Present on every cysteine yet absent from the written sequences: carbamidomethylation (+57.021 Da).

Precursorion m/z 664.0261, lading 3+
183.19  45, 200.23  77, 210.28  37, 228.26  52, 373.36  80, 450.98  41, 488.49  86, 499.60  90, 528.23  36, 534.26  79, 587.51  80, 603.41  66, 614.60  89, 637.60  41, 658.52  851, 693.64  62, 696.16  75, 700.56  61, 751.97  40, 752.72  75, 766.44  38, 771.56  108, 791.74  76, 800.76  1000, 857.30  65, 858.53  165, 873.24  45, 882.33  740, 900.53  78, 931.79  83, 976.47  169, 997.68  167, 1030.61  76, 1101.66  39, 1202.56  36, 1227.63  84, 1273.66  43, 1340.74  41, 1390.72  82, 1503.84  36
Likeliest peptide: QVYPGRYEPEALVDLLK (confidence 99%)
Modifications: none
Formula: C92H144N22O27
Bond coverage: 9 of 16
Neutral mass: 1989.056 Da
Stretches of unproven order: P4-E8, V13-D14, L15-K17
Annotated peaks: 200.23: a2 | 210.28: b2-H2O | 228.26: b2 | 373.36: y3 | 450.98: y8++ | 499.60: y9++ | 534.26: y14+++ | 587.51: y5 | 693.64: b12-H2O++ | 700.56: y6 | 771.56: y7 | 791.74: y14-H2O++ | 800.76: y14++ | 873.24: y15-H2O++ | 882.33: y15++ | 900.53: y8 | 931.79: y16++ | 976.47: b8-NH3 | 997.68: y9 | 1202.56: b10-NH3 | 1273.66: b11-NH3

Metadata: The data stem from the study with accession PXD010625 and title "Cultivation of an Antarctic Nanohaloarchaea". Recorded for this sample: run type: fraction series; organism: Candidatus Nanohaloarchaeum antarcticus with Halorubrum lacusprofundi (enrichment co-culture); material: cells (whole cell protein extract); extract: SDS-PAGE gel slice, in-gel trypsin digest; fraction: gel slice 52-95 kDa. Digestion of the proteins employed trypsin. The instrument used was Orbitrap Fusion Lumos. Expect fragment mass errors of up to 0.5 m/z.